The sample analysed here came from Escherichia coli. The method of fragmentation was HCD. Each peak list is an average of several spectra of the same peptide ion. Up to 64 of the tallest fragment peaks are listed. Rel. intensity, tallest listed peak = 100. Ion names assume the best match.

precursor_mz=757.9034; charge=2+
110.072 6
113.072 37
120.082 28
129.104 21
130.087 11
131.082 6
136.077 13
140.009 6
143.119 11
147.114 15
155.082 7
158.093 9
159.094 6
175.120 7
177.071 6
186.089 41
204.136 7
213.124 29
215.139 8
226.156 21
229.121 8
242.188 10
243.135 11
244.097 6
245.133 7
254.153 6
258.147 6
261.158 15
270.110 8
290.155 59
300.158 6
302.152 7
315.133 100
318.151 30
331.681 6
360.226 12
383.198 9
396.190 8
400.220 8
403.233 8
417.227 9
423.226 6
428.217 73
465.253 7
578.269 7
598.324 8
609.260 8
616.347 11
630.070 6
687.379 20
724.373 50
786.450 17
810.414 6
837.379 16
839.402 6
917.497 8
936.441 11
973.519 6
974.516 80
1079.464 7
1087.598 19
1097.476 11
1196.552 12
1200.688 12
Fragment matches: 147.114: y1 +K; 204.136: y2 +G; 261.158: y3 +G; 360.226: y4 +V; 616.347: y6 +QQ; 687.379: y7 +A; 786.450: y8 +V; 917.497: y9 +M; 974.516: y10 +G; 1087.598: y11 +I; 1200.688: y12 +L; 186.089: b2 +(+57.02)-AG; 315.133: b3 +E; 428.217: b4 +L; 598.324: b6 +IG; 129.104: y1-H2O; 130.087: y1-NH3; 158.093: a2; 400.220: a4; 215.139: internal EL-CO; 243.135: internal EL; 300.158: internal GEL; 302.152: internal IGM
Candidates, best first: {"(+57.02)-AGELIGMVAQQVGGK": 0.98}
Calculated monoisotopic mass: 1513.7923 Da | Protein match: Alanine--tRNA ligase (alaS, P00957) | Position in protein: 828-842 | Organism: Escherichia coli | Order not shown by the fragments: A1-G2